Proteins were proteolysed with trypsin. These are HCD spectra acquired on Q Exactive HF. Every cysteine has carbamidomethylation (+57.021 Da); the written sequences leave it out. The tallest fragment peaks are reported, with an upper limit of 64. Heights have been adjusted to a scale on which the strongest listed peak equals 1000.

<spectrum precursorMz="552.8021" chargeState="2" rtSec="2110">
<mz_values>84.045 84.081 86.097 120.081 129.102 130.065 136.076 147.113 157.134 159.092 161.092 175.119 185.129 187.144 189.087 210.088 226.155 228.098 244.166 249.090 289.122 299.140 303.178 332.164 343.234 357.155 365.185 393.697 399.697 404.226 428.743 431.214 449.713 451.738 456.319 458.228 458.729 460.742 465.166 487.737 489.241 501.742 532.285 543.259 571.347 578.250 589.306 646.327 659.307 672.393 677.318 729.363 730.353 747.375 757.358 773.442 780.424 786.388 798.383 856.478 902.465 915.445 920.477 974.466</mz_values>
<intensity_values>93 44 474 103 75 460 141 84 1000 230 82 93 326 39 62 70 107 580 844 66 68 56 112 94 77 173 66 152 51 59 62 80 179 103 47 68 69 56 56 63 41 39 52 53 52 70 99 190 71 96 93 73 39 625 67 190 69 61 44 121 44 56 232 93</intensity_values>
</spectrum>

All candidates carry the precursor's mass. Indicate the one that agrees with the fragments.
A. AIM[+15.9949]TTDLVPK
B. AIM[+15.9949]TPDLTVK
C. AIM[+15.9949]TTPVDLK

Answer A: AIM[+15.9949]TTDLVPK.

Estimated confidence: 99%
Fragment ions: 84.081: Imm-K-17, 86.097: Imm-L/I, 129.102: y1-18, 147.113: y1, 157.134: a2, 185.129: b2, 226.155: y2-18, 244.166: y2, 249.090: internal-M[+15.9949]T, 332.164: b3, 343.234: y3, 428.743: y8-64(2+), 431.214: internal-TTDL, 451.738: y8-18(2+), 456.319: y4, 460.742: y8(2+), 465.166: internal-M[+15.9949]TTD, 571.347: y5, 672.393: y6, 773.442: y7, 856.478: y8-64, 902.465: y8-18, 920.477: y8